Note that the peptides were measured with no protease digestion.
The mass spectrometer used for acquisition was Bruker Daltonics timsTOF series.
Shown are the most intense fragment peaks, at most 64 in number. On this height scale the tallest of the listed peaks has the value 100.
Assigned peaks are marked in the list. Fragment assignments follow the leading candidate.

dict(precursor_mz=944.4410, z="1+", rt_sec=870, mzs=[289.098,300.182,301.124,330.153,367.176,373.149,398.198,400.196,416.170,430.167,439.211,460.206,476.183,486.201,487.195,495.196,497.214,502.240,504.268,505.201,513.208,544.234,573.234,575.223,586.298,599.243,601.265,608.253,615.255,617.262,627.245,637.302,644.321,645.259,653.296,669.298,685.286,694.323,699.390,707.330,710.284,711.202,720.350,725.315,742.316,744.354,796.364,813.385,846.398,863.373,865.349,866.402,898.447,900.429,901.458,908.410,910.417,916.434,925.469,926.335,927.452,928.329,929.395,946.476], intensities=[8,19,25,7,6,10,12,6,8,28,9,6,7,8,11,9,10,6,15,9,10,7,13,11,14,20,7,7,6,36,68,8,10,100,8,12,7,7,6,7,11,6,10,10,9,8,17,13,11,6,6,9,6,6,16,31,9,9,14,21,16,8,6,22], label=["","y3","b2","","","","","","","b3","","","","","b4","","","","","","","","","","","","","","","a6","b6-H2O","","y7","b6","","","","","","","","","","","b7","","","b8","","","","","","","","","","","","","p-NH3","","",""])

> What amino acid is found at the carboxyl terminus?
Residue: leucine or isoleucine (L/I).

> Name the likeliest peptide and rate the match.
YHEGSAPAL
Probability correct: 0.99

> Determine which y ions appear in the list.
y3 and y7.

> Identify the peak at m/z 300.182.
Identity of m/z 300.182: y3 - the last 3 residues (PAL), charge 1+.